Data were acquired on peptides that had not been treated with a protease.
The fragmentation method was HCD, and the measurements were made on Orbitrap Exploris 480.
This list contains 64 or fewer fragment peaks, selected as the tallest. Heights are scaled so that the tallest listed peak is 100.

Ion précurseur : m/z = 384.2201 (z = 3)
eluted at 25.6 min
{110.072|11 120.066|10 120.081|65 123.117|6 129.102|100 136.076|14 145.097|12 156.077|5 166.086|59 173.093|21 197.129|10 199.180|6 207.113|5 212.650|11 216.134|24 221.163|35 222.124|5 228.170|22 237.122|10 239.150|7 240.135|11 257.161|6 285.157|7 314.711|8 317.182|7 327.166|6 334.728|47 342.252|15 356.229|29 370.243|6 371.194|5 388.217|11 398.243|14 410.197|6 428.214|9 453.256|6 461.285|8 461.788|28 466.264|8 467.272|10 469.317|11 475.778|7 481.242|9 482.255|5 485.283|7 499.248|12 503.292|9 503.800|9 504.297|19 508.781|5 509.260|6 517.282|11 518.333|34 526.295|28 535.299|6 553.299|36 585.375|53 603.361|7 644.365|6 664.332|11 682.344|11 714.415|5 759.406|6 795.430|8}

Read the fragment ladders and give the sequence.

Since the precursor at m/z 384.2201 has charge 3+, its neutral mass is 1149.638 Da.

For the y series, read from the C-terminus and start from water plus a proton (19.018):
y1 166.086: +147.068 = F
y2 237.122: +71.036 = A
y4 466.264: +229.142 = perhaps K + T (order unknown)
y5 553.299: +87.035 = S
y6 682.344: +129.045 = E
y7 795.430: +113.086 = L/I
From the last y ion to the whole peptide (MH+): 355.22 = a gap, left open

b fragments, read from the N-terminus, starting with one proton (1.007):
b2 228.170: +227.163 = perhaps K + V (order unknown)
b3 356.229: +128.059 = Q
b4 469.317: +113.088 = L/I

From these steps alone: <227.163>QLES<229.142>AF. L is written for L/I.

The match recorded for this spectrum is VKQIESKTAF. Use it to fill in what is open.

- VK: calculated 227.163, observed 227.163
- KT: calculated 229.143, observed 229.142
The whole peptide comes to 1149.639 Da, against 1149.638 measured.

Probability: 99%
Explained peaks: 120.08 -> imm(F); 166.09 -> y1; 228.17 -> b2; 237.12 -> y2; 317.18 -> int(SKT); 356.23 -> b3; 370.24 -> int(KQI); 371.19 -> int(QIE); 388.22 -> int(SKTA); 398.24 -> b7-H2O 2+; 466.26 -> y4; 469.32 -> b4; 517.28 -> y9-H2O 2+; 526.30 -> y9 2+; 553.30 -> y5; 664.33 -> y6-H2O; 682.34 -> y6; 795.43 -> y7